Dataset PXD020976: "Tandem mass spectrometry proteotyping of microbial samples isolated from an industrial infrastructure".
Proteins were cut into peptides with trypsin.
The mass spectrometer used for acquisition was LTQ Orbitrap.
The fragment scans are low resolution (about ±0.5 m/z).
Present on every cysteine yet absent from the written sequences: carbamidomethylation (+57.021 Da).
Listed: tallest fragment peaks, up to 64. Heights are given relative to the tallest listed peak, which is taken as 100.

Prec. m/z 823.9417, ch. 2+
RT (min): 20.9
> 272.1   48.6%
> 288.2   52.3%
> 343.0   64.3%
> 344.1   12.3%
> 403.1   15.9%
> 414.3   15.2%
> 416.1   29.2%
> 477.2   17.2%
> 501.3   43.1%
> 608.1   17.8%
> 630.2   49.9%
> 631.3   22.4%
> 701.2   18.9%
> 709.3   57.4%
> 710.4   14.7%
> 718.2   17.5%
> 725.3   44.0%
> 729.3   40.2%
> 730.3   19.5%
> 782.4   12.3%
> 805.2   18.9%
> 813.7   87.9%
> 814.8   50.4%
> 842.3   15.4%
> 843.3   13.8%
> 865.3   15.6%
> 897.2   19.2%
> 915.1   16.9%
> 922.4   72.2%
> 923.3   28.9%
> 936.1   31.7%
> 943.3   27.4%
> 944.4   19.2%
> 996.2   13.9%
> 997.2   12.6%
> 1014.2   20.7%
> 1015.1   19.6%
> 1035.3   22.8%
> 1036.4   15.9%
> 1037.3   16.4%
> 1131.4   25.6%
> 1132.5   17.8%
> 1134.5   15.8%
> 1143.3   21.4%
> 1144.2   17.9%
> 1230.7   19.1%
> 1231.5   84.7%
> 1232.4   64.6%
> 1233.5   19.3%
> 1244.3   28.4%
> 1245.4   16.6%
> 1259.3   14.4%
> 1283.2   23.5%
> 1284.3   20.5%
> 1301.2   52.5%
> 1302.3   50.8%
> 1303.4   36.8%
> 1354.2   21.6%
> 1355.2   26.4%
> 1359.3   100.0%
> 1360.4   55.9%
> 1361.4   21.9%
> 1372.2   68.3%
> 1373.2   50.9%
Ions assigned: 288.2 is y2 +LR; 403.1 is y3 +D; 718.2 is y6 +SID; 865.3 is y7 +F; 922.4 is y8 +G; 1035.3 is y9 +I; 1134.5 is y10 +V; 1231.5 is y11 +P; 416.1 is b4; 725.3 is b7 +PVI; 782.4 is b8 +G; 1359.3 is b13; 701.2 is y6-NH3; 923.3 is y8 M+1; 1036.4 is y9 M+1; 1232.4 is y11 M+1; 1360.4 is b13 M+1
Suggested sequence: SKEAPVIGFSIDDLR, probability 99%
Theoretical neutral mass: 1645.8675 Da | Precursor mass error: +0.8 ppm | Share of listed intensity explained: 33% | Cleavages seen: 8 of 14 | Protein match: D-xylose-binding periplasmic protein (xylF, A0A1C0XEN6) | Location: 25-39 | Measured neutral mass: 1645.869 Da